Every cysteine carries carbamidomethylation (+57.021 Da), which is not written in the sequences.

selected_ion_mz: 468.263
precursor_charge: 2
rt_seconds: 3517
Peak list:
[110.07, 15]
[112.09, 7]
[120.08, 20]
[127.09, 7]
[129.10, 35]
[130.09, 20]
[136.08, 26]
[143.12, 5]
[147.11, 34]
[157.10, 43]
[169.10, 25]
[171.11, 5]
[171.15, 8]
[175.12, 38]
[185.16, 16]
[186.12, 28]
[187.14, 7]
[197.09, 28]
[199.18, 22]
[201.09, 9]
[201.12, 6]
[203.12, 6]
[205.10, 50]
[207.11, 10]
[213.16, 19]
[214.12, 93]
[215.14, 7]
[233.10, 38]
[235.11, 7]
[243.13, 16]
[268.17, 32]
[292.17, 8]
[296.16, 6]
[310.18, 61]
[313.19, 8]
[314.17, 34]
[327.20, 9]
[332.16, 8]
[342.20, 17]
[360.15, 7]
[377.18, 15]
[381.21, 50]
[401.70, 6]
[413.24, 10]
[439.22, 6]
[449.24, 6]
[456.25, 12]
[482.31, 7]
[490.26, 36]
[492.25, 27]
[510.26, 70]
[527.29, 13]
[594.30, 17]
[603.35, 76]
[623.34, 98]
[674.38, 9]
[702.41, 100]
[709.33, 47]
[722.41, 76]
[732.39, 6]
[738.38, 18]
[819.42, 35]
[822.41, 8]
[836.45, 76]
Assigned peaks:
- y1 +K, 147.11
- y2 +Y, 310.18
- y3 +A, 381.21
- y4 +E, 510.26
- y5 +L, 623.34
- y6 +V, 722.41
- y7 +N, 836.45
- b2 +VN, 214.12
- b3 +V, 313.19
- y1-H2O, 129.10
- y1-NH3, 130.09
- y2-H2O, 292.17
- y4-H2O, 492.25
- y7-NH3, 819.42
- b2-NH3, 197.09
- b3-NH3, 296.16
- a2, 186.12
- internal-VL-CO, 185.16
- internal-EA, 201.09
- internal-AY-CO, 207.11
- internal-VL, 213.16
- internal-LE-CO, 215.14
- internal-AY, 235.11
- internal-LE, 243.13
- internal-LEA, 314.17
- internal-NVL, 327.20
- internal-VLEA, 413.24
- internal-NVLE, 456.25
- imm(Y), 136.08
Interpretation: VNVLEAYK (confidence 99%)
Molecular formula: C43H70N10O13; Theoretical neutral mass: 934.5124 Da; Explained intensity: 56%; Bond coverage: 7 of 7; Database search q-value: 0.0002; From protein: Serpin domain-containing protein (g.38630, A0A1B6G556); Protein positions: 121-128; Measured neutral mass: 934.511 Da; Order not fixed by the main ion series: none
Further peaks fit a co-eluting peptide: LIDFSNAR (2+), giving y1 175.12, b3 342.20, y5 594.30, y6 709.33, y7 822.41

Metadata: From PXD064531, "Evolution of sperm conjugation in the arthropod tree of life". Experimental condition: organism: Cuerna striata; material: spermatostyles (pooled from several males); extract: SDS-PAGE gel slice, in-gel tryptic digest; fraction: gel slice 4. Digestion: trypsin. Which instrument? Orbitrap Fusion Lumos.